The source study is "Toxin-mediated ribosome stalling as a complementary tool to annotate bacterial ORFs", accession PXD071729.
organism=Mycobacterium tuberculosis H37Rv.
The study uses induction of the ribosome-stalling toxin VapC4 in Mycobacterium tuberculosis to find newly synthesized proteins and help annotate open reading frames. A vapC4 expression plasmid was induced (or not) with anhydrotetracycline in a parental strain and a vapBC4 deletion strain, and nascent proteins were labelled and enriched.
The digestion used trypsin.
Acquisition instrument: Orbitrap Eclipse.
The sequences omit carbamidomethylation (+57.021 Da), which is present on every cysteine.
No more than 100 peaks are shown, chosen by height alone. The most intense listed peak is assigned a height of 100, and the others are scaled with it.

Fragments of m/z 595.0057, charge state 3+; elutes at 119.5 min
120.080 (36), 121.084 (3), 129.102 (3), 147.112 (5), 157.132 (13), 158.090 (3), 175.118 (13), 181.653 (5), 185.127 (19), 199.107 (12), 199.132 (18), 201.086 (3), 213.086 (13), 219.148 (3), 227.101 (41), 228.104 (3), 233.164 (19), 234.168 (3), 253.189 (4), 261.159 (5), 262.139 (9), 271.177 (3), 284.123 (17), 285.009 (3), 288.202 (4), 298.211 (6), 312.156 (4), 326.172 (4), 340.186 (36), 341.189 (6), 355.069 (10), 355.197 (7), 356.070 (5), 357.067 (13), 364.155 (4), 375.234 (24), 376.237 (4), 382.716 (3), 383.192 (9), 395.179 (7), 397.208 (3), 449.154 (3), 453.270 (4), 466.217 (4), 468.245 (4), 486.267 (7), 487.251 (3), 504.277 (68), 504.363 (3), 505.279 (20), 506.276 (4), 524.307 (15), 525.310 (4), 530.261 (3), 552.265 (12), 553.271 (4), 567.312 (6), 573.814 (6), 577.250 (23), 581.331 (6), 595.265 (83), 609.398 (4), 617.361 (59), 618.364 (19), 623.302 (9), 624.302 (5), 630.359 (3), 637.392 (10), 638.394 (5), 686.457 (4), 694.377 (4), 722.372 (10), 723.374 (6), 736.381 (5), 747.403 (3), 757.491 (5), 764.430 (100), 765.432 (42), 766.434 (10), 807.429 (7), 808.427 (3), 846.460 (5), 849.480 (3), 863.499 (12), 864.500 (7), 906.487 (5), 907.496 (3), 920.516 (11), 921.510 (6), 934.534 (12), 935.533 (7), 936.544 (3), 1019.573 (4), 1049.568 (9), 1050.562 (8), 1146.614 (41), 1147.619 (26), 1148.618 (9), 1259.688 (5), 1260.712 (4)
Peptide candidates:
* LAIPELPDAVFIESLR [99%]
Modified residues: none
Elemental formula: C83H135N19O24
Calculated monoisotopic mass: 1781.9927 Da
Precursor mass error: +1.4 ppm
Explained intensity: 74%
Protein: Branched-chain-amino-acid aminotransferase (ilvE, P9WQ75)
Organism: Mycobacterium tuberculosis
Neutral mass: 1781.995 Da
Order taken from the database: L1-A2, P4-E5
What each peak is:
120.080 → F immonium
121.084 → F immonium 13C
157.132 → a2
158.090 → y1-NH3
175.118 → y1
185.127 → b2
199.107 → PE-CO internal
213.086 → PD internal
227.101 → PE internal
228.104 → PE internal 13C
233.164 → FI-CO internal
234.168 → FI-CO internal 13C
261.159 → FI internal
271.177 → y2-NH3
284.123 → PDA internal
288.202 → y2
298.211 → b3
326.172 → LPD internal
340.186 → IPE internal
341.189 → IPE internal 13C
375.234 → y3
376.237 → y3 13C
382.716 → y6++
383.192 → PDAV internal
397.208 → LPDA internal
453.270 → IPEL internal
486.267 → y4-H2O
487.251 → y4-NH3
504.277 → y4
505.279 → y4 13C
524.307 → b5
525.310 → b5 13C
530.261 → PDAVF internal
552.265 → PELPD internal
553.271 → PELPD internal 13C
573.814 → y10++
609.398 → a6
617.361 → y5
618.364 → y5 13C
623.302 → PELPDA internal
624.302 → PELPDA internal 13C
630.359 → y11++
637.392 → b6
638.394 → b6 13C
747.403 → y6-NH3
764.430 → y6
765.432 → y6 13C
766.434 → y6 13C2
846.460 → y7-NH3
849.480 → b8
863.499 → y7
864.500 → y7 13C
920.516 → b9
934.534 → y8
935.533 → y8 13C
936.544 → y8 13C2
1019.573 → b10
1049.568 → y9
1146.614 → y10
1147.619 → y10 13C
1148.618 → y10 13C2
1259.688 → y11